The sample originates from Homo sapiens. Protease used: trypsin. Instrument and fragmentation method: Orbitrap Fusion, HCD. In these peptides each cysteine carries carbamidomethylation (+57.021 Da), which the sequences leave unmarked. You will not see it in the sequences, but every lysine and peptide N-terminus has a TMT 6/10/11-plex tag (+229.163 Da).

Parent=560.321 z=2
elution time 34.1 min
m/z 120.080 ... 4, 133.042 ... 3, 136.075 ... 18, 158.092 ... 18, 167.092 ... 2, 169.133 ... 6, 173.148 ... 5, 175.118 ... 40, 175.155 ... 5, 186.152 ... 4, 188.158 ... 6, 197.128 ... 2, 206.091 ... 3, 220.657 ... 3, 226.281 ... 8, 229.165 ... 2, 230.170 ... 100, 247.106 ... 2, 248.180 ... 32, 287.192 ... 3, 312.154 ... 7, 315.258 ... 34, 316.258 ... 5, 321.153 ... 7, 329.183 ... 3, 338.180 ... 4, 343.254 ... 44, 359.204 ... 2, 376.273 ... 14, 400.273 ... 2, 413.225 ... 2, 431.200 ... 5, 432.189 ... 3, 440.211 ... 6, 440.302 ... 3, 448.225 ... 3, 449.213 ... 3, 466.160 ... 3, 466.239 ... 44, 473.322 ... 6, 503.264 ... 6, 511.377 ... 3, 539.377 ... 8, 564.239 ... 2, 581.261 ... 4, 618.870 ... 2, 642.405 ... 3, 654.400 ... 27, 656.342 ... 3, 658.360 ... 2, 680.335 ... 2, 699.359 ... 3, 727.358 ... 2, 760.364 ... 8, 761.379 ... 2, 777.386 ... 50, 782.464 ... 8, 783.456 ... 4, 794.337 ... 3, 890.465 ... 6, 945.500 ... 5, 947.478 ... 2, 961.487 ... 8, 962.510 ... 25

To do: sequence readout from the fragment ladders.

Converting the precursor at m/z 560.321 (2+) to neutral mass gives 1118.627 Da.

y ions read from the C-terminal end; the starting point is water plus a proton (19.018):
y1 175.118: +156.100 = R
y2 338.180: +163.062 = Y
y3 466.239: +128.059 = Q
y4 581.261: +115.022 = D
y5 680.335: +99.074 = V
y6 777.386: +97.051 = P
MH+ - last y ion: 342.25 = L/I with the terminal +229.16

We read the b series from the N-terminus, starting from a proton (1.007):
b1 343.254: +342.247 = L/I with the terminal +229.16
b2 440.302: +97.048 = P
b3 539.377: +99.075 = V
b4 654.400: +115.023 = D
b5 782.464: +128.064 = Q
Gap from the last b ion to MH+ - H2O: 319.16 = a gap, perhaps R + Y

Spectrum assigned to LPVDQYR (calc. 1118.629 Da). The steps do not tell L from I, so the letters chosen there are not shown by the ladders.

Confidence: 99%
Peak identities: 136.08 Y immonium | 158.09 y(1)-NH3 | 169.13 internal-PV-CO | 175.12 y(1) | 197.13 internal-PV | 230.17 cleaved tag | 312.15 internal-PVD | 315.26 a(1) | 321.15 y(2)-NH3 | 338.18 y(2) | 343.25 b(1) | 440.21 internal-PVDQ | 440.30 b(2) | 449.21 y(3)-NH3 | 466.24 y(3) | 511.38 a(3) | 539.38 b(3) | 564.24 y(4)-NH3 | 581.26 y(4) | 654.40 b(4) | 680.34 y(5) | 760.36 y(6)-NH3 | 777.39 y(6) | 782.46 b(5)